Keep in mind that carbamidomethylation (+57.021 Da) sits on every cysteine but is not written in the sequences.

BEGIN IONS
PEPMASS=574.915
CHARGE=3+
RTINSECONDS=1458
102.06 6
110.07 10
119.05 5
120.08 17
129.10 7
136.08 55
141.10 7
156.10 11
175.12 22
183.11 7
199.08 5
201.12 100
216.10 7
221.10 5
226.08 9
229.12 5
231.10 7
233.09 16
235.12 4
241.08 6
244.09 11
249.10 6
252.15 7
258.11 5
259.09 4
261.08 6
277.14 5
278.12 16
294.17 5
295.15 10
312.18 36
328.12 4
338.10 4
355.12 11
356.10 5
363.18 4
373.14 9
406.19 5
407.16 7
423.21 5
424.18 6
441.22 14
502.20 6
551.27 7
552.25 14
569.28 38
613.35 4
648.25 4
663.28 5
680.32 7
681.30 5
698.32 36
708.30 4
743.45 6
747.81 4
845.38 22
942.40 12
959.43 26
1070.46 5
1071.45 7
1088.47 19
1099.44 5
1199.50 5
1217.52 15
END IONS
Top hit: DIYNEENFEQEHR
Match confidence: very high
Elemental formula: C73H103N21O28 | Calculated mass: 1721.7281 Da | Protein match: Solute carrier family 26 member 8 (SLC26A8, A0A5F9D6V5) | Location: 26-38 | Residues whose order the peaks leave open: D1-I2, Y3-N4
Marked peaks: y1 175.12, y2 312.18, y3 441.22, y4 569.28, y5 698.32, y6 845.38, y7 959.43, y8 1088.47, y9 1217.52, y11++ 747.81, b2 229.12, y2-H2O 294.17, y2-NH3 295.15, y3-H2O 423.21, y4-H2O 551.27, y4-NH3 552.25, y5-H2O 680.32, y5-NH3 681.30, y7-NH3 942.40, y8-H2O 1070.46, y8-NH3 1071.45, y9-H2O 1199.50, a2 201.12, NE-CO internal 216.10, NE-H2O internal 226.08, NE internal 244.09, immonium E 102.06, immonium H 110.07, immonium F 120.08, immonium Y 136.08

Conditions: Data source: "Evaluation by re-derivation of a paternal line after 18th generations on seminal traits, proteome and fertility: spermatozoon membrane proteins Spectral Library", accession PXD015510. The sample under study is from Oryctolagus cuniculus cuniculus. The proteins were cleaved with trypsin. The instrument used was TripleTOF 5600.